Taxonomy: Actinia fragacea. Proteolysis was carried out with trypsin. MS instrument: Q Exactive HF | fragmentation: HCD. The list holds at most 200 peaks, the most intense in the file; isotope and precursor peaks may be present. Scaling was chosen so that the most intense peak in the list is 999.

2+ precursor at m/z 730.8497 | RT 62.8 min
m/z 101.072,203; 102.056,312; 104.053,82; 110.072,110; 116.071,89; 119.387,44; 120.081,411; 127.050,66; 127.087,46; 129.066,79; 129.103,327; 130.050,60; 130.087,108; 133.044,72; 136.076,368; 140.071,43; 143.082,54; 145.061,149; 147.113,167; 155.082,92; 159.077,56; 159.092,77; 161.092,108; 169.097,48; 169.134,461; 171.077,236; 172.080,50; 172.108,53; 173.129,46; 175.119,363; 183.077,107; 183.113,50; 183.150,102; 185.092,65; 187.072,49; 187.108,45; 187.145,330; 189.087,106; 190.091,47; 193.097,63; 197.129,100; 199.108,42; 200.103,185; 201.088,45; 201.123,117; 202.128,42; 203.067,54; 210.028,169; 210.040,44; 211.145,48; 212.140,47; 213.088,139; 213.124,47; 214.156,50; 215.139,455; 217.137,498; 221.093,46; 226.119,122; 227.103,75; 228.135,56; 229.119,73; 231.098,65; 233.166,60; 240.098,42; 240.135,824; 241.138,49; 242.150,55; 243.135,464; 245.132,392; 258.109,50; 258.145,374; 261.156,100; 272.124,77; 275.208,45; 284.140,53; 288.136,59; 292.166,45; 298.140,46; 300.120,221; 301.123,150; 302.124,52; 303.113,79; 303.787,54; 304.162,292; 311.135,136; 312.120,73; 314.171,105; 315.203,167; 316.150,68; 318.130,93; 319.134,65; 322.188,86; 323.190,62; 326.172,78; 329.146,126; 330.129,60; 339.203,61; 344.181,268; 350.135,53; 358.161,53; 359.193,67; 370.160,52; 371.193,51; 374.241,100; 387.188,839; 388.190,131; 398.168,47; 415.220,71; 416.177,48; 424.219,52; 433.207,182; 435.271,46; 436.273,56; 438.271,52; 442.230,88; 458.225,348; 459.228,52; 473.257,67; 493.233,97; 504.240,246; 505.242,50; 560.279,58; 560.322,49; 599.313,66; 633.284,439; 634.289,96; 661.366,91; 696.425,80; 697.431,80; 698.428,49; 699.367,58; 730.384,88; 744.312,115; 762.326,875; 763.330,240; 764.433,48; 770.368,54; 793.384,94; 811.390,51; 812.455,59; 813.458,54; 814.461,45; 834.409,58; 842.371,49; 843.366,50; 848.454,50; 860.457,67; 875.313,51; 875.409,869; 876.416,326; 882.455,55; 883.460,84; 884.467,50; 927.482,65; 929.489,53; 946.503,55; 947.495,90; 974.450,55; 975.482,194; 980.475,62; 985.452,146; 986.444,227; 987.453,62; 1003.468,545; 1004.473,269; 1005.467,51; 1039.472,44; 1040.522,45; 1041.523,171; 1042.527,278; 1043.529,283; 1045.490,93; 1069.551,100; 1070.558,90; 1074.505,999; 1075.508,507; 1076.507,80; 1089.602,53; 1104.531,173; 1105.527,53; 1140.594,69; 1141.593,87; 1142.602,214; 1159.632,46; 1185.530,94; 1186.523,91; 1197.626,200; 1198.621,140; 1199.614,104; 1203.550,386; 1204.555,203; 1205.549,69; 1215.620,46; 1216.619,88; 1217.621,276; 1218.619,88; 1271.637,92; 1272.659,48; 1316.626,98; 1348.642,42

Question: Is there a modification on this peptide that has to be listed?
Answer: Yes. Modification entry: carbamylation on the N-terminus.

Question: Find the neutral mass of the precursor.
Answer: It comes to 1459.685 Da, via (m/z − 1.00728) × 2.

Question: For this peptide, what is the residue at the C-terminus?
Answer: Arginine, symbol R.

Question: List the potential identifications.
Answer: [Carbamyl]-TLEAQLEEAEER - 0.90

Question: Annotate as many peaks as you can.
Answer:
m/z 101.072: Q immonium
m/z 102.056: E immonium
m/z 145.061: b1
m/z 172.108: int. AQ-CO
m/z 175.119: y1
m/z 183.077: int. EA-H2O
m/z 200.103: int. AQ
m/z 201.088: int. EA
m/z 214.156: int. QL-CO
m/z 215.139: int. LE-CO
m/z 240.135: b2-H2O
m/z 241.138: b2-H2O 13C
m/z 242.150: int. QL
m/z 243.135: int. LE
m/z 258.145: b2
m/z 304.162: y2
m/z 311.135: int. EAQ-H2O
m/z 312.120: int. EEA-H2O
m/z 314.171: int. LEA
m/z 329.146: int. EAQ
m/z 330.129: int. EEA
m/z 359.193: a3
m/z 371.193: int. QLE
m/z 387.188: b3
m/z 388.190: b3 13C
m/z 416.177: y3-NH3
m/z 433.207: y3
m/z 442.230: int. LEAQ
m/z 458.225: b4
m/z 459.228: b4 13C
m/z 493.233: y8-H2O++
m/z 504.240: y4
m/z 505.242: y4 13C
m/z 633.284: y5
m/z 634.289: y5 13C
m/z 699.367: b6
m/z 744.312: y6-H2O
m/z 762.326: y6
m/z 763.330: y6 13C
m/z 811.390: b7-NH3
m/z 875.409: y7
m/z 876.416: y7 13C
m/z 985.452: y8-H2O
m/z 986.444: y8-NH3
m/z 987.453: y8-NH3 13C
m/z 1003.468: y8
m/z 1004.473: y8 13C
m/z 1074.505: y9
m/z 1075.508: y9 13C
m/z 1076.507: y9 13C2
m/z 1185.530: y10-H2O
m/z 1186.523: y10-H2O 13C
m/z 1203.550: y10
m/z 1204.555: y10 13C
m/z 1205.549: y10 13C2
m/z 1316.626: y11